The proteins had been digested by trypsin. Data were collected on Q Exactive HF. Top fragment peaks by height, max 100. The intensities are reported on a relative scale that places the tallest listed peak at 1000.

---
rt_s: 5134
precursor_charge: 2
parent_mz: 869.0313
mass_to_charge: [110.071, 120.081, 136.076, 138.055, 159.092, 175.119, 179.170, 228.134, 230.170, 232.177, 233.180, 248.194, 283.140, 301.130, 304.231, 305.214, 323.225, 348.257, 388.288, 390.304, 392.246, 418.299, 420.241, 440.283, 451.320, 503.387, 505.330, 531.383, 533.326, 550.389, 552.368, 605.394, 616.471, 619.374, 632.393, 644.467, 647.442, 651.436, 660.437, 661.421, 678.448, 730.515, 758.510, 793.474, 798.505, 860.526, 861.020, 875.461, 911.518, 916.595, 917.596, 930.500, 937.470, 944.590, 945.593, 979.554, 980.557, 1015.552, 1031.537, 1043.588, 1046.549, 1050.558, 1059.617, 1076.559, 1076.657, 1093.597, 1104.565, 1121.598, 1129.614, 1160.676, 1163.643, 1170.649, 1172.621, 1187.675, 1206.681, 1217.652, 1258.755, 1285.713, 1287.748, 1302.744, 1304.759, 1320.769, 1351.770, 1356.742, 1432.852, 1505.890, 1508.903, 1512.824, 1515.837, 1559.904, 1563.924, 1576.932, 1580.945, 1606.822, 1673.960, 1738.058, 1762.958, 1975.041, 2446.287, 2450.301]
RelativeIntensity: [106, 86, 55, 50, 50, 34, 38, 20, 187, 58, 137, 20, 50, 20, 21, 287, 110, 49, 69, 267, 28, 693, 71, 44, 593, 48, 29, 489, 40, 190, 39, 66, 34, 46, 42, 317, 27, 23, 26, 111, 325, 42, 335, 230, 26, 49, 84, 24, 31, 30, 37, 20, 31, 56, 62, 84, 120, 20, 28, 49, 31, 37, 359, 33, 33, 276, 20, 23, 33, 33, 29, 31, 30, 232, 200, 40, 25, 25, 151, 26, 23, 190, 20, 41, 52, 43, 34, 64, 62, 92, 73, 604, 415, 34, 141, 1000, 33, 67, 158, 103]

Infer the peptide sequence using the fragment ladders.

In neutral form, the 2+ precursor at m/z 869.0313 has a mass of 1736.048 Da.

y ladder as read from the C-terminus, with water plus a proton (19.018) as the base:
y1 451.320: +432.302 = K(+304.21)
y2 550.389: +99.069 = V
y3 678.448: +128.059 = Q
y4 793.474: +115.026 = D
y5 979.554: +186.080 = W
y6 1093.597: +114.043 = N
y7 1206.681: +113.084 = L/I
The last y ion falls 530.37 short of MH+, which corresponds to possibly L/I + L/I, after taking off the terminal +304.21

Reading from the N-terminal end, the b series starts at a proton (1.007):
b1 418.299: +417.292 = L/I with the terminal +304.21
b2 531.383: +113.084 = L/I
b3 644.467: +113.084 = L/I
b4 758.510: +114.043 = N
b5 944.590: +186.080 = W
b6 1059.617: +115.027 = D
b7 1187.675: +128.058 = Q
Subtracting water and the last b ion from MH+: 531.37 = possibly K(+304.21) + V

Result: [TMTpro]-IILNWDQVK[TMTpro], 1736.048 Da (calculated). The ladders do not distinguish L from I.

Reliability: very strong
Annotated peaks:
451.320,y1
550.389,y2
678.448,y3
793.474,y4
979.554,y5
1093.597,y6
1206.681,y7
418.299,b1
531.383,b2
644.467,b3
758.510,b4
944.590,b5
1059.617,b6
1187.675,b7
660.437,y3-H2O
661.421,y3-NH3
1302.744,y8-NH3
1170.649,b7-NH3
390.304,a1
503.387,a2
616.471,a3
730.515,a4
916.595,a5
860.526,p-NH3^2
228.134,internal LN
301.130,internal NW
159.092,imm. W
305.214,intact tag
861.020,p-NH3^2+i
945.593,b5+i